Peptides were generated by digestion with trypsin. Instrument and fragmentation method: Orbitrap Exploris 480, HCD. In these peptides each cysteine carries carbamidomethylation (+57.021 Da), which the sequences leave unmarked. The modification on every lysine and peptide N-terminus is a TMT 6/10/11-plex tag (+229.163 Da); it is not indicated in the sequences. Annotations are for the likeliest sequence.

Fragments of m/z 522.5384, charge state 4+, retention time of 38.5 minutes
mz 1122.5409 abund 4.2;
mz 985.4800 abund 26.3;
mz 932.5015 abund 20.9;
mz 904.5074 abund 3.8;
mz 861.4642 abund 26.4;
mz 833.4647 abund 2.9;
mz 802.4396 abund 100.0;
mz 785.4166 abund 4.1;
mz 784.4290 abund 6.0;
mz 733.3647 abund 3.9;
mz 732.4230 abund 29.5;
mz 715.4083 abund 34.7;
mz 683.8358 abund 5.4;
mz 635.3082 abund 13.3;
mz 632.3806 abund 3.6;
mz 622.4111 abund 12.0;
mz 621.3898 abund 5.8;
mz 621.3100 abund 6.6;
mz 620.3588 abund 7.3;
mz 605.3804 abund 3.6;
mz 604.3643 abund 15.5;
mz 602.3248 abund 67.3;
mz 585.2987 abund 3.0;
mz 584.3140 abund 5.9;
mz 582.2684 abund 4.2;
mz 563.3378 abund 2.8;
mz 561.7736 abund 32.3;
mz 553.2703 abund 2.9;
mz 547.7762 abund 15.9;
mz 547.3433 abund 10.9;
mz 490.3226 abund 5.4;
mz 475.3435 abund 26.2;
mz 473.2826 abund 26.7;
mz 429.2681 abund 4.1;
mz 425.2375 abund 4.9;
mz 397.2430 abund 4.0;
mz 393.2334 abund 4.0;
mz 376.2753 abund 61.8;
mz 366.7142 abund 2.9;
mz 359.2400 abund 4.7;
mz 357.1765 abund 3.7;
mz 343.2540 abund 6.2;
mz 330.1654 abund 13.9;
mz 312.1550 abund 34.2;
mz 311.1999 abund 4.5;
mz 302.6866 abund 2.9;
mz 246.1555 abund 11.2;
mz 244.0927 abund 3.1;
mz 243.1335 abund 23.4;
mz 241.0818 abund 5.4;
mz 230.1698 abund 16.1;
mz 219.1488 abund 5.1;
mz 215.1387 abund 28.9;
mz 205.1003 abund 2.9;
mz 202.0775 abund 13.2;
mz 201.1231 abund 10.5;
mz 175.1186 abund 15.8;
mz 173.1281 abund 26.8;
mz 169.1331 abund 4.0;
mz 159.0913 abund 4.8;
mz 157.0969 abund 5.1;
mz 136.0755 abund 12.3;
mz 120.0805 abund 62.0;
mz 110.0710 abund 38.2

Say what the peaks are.
* 110.0710 = imm(H)
* 120.0805 = imm(F)
* 136.0755 = imm(Y)
* 230.1698 = intact tag
* 376.2753 = y1+
* 393.2334 = b1+
* 475.3435 = y2+
* 561.7736 = b8++
* 563.3378 = b3+
* 605.3804 = y3-NH3+
* 620.3588 = b4+
* 622.4111 = y3+
* 635.3082 = b9++
* 683.8358 = b10++
* 733.3647 = b11++
* 985.4800 = b7+
* 1122.5409 = b8+

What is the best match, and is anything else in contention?
YLGGYSDHFPVFVK - confident, 99%

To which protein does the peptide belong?
Endonuclease (EU348_06530, A0A411DKG4, Chryseobacterium indologenes), residues 293 to 306.